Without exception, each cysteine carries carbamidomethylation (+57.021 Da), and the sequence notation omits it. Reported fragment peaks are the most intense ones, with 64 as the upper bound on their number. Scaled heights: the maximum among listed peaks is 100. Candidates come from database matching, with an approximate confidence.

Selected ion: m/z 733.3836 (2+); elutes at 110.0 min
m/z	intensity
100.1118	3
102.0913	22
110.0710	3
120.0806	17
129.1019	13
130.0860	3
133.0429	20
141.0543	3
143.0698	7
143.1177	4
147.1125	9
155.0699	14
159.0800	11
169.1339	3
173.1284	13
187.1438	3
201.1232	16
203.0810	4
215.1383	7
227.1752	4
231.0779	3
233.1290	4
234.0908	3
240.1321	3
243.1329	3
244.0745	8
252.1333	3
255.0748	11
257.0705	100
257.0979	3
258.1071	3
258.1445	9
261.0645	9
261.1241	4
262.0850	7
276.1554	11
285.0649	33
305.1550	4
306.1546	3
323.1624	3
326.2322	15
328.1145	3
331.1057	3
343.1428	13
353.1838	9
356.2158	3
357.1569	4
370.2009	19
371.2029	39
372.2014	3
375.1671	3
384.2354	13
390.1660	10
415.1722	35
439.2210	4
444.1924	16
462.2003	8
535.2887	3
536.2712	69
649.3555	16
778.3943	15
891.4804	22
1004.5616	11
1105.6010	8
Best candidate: LSCTILEIPYQ[Deamidated]K (0.99)
PTMs: deamidation on Q11; Calculated mass: 1464.7534 Da; Explained intensity: 40%; Cleavages seen: 10 of 11; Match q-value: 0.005; Taxon: Homo sapiens; Observed mass: 1464.753 Da; Residues the ladder does not order: L1-S2
Assigned peaks: {"y1-H2O": 129.1019, "y1-NH3": 130.0860, "imm C(cam)": 133.0429, "y1": 147.1125, "a2": 173.1284, "b2": 201.1232, "y2-H2O": 258.1445, "y2": 276.1554, "b3-H2O": 343.1428, "int. ILE": 356.2158, "int. CTI-H2O": 357.1569, "int. CTI": 375.1671, "int. PYQ[Deamidated]": 390.1660, "y3": 439.2210, "b4-H2O": 444.1924, "b4": 462.2003, "y4": 536.2712, "y5": 649.3555, "y6": 778.3943, "y7": 891.4804, "y8": 1004.5616, "y9": 1105.6010}

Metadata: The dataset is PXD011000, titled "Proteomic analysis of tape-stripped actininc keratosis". Taxonomy: Homo sapiens. Experimental condition: material: tape-stripped skin stratum corneum; clinical group: normal skin. Proteolysis: trypsin. Precursors were fragmented using HCD; instrument: Q Exactive.